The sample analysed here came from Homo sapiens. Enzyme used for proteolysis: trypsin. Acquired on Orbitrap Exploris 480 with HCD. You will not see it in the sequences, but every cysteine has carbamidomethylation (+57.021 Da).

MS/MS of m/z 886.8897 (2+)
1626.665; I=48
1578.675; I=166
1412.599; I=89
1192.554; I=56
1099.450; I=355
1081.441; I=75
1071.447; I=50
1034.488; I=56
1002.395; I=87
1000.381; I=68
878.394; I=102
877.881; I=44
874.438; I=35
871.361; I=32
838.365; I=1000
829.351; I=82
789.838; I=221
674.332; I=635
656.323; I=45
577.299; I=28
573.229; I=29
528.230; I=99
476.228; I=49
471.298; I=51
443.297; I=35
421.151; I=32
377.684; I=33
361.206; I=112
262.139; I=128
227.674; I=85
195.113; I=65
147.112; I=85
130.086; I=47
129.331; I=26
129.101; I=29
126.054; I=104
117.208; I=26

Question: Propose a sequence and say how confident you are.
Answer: PPPCESACTVPTDVDK
Estimated probability: 99%

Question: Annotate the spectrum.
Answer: 129.10 -> y1-H2O; 130.09 -> y1-NH3; 147.11 -> y1; 195.11 -> b2; 262.14 -> y2; 361.21 -> y3; 476.23 -> y4; 528.23 -> internal PTDVD; 656.32 -> y6-H2O; 674.33 -> y6; 789.84 -> y14++; 829.35 -> y15-H2O++; 838.37 -> y15++; 874.44 -> y8; 877.88 -> precursor-H2O++; 1000.38 -> b9; 1034.49 -> y9; 1071.45 -> a10; 1081.44 -> b10-H2O; 1099.45 -> b10; 1192.55 -> y11; 1578.68 -> y14; 1626.67 -> b15

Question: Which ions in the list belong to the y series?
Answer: y1, y2, y3, y4, y6, y8, y9, y11, y14 and y15.